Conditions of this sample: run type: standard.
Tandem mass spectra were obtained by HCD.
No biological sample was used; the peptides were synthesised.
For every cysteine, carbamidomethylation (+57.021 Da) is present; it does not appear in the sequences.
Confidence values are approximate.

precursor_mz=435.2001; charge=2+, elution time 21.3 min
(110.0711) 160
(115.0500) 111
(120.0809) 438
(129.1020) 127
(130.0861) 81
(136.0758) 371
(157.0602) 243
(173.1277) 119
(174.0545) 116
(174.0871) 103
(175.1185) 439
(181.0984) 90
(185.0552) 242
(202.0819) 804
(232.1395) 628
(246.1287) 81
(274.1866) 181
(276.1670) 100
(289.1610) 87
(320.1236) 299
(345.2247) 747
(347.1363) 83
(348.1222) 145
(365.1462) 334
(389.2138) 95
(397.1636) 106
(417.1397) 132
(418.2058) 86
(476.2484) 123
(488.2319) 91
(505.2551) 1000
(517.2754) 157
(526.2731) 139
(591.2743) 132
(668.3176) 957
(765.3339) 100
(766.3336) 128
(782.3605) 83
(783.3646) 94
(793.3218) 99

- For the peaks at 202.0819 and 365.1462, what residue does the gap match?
  The two peaks differ by 163.0643; this matches tyrosine (Y), residue mass 163.0633.

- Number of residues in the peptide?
  Residues: 7.

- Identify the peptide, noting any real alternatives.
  {"SNYCLGR": "99%"}

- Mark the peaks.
  y4 = 505.2551, y5 = 668.3176, b2 = 202.0819, y3 = 345.2247, y2 = 232.1395, y1 = 175.1185, Imm-Y = 136.0758, b3 = 365.1462, b2-NH3 = 185.0552, b3-NH3 = 348.1222, a2 = 174.0871, y6-NH3 = 765.3339, y4-NH3 = 488.2319, y6 = 782.3605, b3-H2O = 347.1363

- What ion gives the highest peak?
  The ion y4 gives the peak at m/z 505.2551; it corresponds to the last 4 residues (CLGR), charge 1+.

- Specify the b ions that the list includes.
  b2 and b3.